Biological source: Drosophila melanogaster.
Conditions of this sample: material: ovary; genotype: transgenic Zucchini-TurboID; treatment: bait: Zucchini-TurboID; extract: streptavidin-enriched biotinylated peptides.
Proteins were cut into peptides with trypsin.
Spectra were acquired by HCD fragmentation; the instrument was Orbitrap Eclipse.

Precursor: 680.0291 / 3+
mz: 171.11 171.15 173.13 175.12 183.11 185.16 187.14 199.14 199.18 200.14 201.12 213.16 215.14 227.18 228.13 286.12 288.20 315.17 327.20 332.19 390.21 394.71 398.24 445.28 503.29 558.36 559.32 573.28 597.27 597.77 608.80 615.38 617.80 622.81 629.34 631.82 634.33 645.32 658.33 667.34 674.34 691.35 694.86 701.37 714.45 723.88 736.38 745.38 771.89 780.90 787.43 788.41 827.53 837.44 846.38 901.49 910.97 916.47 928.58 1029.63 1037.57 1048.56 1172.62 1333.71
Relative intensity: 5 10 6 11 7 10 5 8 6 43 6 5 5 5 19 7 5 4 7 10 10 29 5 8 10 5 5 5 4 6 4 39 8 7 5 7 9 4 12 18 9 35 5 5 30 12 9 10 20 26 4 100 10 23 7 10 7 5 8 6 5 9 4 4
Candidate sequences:
1. MPEKC[+57.0215]TVYTTLVGLLNAK - confident, 99%
Theoretical neutral mass: 2037.0639 Da
Precursor mass error: +0.8 ppm
Share of listed intensity explained: 26%
Cleavages seen: 10 of 17
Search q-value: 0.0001
Organism: Drosophila melanogaster
Observed mass: 2037.065 Da
Order taken from the database: M1-V7, A17-K18
Peaks accounted for: 200.14 = y2-H2O; 615.38 = y6; 714.45 = y7; 332.19 = y3; 827.53 = y8; 445.28 = y4; 928.58 = y9; 846.38 = b7; 910.97 = b16++; 597.77 = b10-H2O++ iso1; 1029.63 = y10; 201.12 = y2-NH3; 558.36 = y5; 398.24 = GLLN internal; 315.17 = y3-NH3; 597.27 = b10-H2O++